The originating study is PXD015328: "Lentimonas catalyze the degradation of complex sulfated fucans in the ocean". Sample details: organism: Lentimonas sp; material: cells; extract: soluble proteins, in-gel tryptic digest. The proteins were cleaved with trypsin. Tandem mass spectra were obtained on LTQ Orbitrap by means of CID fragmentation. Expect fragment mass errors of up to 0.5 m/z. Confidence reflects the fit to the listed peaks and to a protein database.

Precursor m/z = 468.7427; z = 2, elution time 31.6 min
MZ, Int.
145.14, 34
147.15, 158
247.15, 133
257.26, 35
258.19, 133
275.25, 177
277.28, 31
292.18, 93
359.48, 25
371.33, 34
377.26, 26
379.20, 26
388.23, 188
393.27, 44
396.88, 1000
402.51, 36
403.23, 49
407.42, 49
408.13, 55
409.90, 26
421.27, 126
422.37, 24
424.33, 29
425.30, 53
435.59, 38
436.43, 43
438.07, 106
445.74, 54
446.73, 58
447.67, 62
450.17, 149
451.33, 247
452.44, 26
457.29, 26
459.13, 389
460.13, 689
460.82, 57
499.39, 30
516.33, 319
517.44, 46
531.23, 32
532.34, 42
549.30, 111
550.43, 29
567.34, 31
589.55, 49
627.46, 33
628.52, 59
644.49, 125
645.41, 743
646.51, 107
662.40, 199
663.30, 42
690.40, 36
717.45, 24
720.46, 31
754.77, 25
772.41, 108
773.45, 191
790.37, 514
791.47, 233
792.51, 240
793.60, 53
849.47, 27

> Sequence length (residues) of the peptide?
A total of 8 residues.

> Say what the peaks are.
147.15 y1, 275.25 y2, 388.23 y3, 516.33 y4, 645.41 y5, 792.51 y6, 396.88 y6^2, 849.47 y7, 425.30 y7^2, 145.14 b2, 292.18 b3, 421.27 b4, 549.30 b5, 662.40 b6, 790.37 b7, 257.26 y2-18, 258.19 y2-17, 371.33 y3-17, 499.39 y4-17, 627.46 y5-18, 403.23 b4-18, 531.23 b5-18, 532.34 b5-17, 772.41 b7-18, 773.45 b7-17, 393.27 a4, 460.13 p-18^2, 422.37 b4+i, 517.44 y4+i, 550.43 b5+i, 646.51 y5+i, 663.30 b6+i, 791.47 b7+i, 793.60 y6+i

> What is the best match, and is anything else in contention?
#1 SGFEQLQK: 99%

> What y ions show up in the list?
y1, y2, y3, y4, y5, y6 and y7.

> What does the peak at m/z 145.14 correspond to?
For m/z 145.14, the assignment is b2: the first 2 residues (SG), charge 1+.